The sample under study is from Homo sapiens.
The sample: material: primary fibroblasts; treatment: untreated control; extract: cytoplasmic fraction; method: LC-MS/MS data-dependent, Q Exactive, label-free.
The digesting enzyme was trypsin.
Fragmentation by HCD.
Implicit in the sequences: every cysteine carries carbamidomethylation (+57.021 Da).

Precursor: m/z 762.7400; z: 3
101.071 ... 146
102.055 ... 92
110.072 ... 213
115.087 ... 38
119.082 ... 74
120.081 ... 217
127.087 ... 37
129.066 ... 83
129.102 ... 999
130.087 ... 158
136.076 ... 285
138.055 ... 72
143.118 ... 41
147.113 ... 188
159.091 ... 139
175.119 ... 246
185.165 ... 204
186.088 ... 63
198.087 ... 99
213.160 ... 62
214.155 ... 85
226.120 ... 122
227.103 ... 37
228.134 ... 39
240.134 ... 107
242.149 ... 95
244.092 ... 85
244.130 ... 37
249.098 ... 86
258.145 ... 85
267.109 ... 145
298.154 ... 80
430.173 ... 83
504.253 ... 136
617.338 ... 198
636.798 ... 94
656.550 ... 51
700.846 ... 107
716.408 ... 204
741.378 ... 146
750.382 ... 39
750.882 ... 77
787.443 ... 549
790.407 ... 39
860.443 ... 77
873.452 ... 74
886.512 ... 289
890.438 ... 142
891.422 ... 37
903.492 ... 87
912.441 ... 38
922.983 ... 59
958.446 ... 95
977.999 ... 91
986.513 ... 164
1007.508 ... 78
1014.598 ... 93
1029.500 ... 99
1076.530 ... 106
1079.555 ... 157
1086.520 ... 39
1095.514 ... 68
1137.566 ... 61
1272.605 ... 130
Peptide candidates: {"KWQVSREDQDKVAVLSQNR": "99%"}
Matched intensity: 39%; Bond coverage: 10 of 18; Source protein: Acetyl-CoA acetyltransferase, cytosolic (ACAT2, Q9BWD1); Residues: 170-188; Species: Homo sapiens; Observed mass: 2285.198 Da
Peak labels:
175.119 y1
504.253 y4
617.338 y5
716.408 y6
787.443 y7
886.512 y8
1014.598 y9
986.513 y17++
1079.555 y18++
1029.500 b8
1272.605 b10
636.798 b10++
700.846 b11++
750.382 b12++
977.999 y17-NH3++
298.154 b2-NH3
741.378 b12-H2O++
101.071 imm(Q)
102.055 imm(E)
159.091 imm(W)